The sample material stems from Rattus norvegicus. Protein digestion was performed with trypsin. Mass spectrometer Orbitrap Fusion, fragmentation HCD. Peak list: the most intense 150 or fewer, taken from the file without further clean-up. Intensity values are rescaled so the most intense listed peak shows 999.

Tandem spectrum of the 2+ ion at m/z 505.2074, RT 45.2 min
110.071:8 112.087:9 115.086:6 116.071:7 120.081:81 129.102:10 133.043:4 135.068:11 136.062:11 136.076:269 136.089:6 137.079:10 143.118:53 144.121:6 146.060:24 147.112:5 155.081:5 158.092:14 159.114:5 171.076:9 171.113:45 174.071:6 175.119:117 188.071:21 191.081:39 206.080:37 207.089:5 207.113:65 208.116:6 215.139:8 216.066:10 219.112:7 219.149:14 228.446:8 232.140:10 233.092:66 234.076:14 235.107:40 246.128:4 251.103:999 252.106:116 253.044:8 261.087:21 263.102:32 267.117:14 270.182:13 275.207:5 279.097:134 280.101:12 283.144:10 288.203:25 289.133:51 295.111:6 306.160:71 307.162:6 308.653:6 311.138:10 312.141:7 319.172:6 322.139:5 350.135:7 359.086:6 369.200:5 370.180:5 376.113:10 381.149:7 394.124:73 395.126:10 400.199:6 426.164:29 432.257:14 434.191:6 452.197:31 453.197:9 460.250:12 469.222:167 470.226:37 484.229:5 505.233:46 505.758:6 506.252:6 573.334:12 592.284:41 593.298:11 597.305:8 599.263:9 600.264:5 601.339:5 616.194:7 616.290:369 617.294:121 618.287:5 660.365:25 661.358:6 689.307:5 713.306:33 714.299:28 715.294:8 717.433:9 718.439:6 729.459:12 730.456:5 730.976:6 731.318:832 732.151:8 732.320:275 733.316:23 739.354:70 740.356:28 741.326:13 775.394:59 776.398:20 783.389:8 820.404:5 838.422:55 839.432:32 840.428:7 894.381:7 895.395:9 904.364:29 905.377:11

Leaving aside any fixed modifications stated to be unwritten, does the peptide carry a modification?
No modifications to list.

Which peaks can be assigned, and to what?
175.12	y1 +R
306.16	y2 +M
469.22	y3 +Y
616.29	y4 +F
308.65	y4++
731.32	y5 +D
894.38	y6 +Y
279.10	b2 +DY
394.12	b3 +D
158.09	y1-NH3
289.13	y2-NH3
452.20	y3-NH3
599.26	y4-NH3
713.31	y5-H2O
261.09	b2-H2O
376.11	b3-H2O
251.10	a2
235.11	int. DF-CO
263.10	int. DF
267.12	int. YM-CO
283.14	int. FY-CO
295.11	int. YM
311.14	int. FY
426.16	int. YDF
112.09	imm(R-NH3)
120.08	imm(F)
136.08	imm(Y)
137.08	imm(Y) M+1
252.11	a2 M+1
280.10	b2 M+1
307.16	y2 M+1
395.13	b3 M+1
453.20	y3-NH3 M+1
470.23	y3 M+1
600.26	y4-NH3 M+1
617.29	y4 M+1
732.32	y5 M+1

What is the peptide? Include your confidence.
DYDFYMR (near certain)

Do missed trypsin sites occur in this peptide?
Missed cleavages: none.

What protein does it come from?
Dermatopontin (Predicted), isoform CRA_a (Dpt, A0A096MJF1), residues 164 to 170.

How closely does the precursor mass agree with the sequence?
The m/z should be 505.2078 in theory, so the error is -0.9 ppm.